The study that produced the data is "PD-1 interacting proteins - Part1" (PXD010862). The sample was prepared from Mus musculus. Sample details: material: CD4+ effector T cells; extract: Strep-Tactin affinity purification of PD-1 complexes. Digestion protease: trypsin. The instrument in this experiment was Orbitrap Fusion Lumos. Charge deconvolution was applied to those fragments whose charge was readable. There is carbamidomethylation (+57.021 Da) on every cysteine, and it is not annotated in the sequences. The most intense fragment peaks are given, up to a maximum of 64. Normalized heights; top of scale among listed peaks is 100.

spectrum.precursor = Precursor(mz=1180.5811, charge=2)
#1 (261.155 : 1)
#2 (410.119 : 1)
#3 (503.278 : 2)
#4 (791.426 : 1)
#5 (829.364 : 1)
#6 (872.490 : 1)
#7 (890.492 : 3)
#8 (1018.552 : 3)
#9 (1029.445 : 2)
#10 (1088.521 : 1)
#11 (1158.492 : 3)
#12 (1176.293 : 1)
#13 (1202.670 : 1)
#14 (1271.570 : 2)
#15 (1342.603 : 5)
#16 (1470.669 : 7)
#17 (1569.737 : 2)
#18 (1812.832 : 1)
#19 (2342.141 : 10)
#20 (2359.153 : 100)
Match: LASYLDKVQALEEAN(-17.03)NDLENK, 0.35; LASYLDKVQALEEANN(-17.03)DLENK, 0.35
Peak annotations for the first candidate: y2 at 261.155; y4 at 503.278; b7 at 791.426; y7 at 829.364; b8-H2O at 872.490; b8 at 890.492; b9 at 1018.552; y9 at 1029.445; y19(2+) at 1088.521; y10 at 1158.492; b11 at 1202.670; y11 at 1271.570; y12 at 1342.603; y13 at 1470.669; y14 at 1569.737; y16 at 1812.832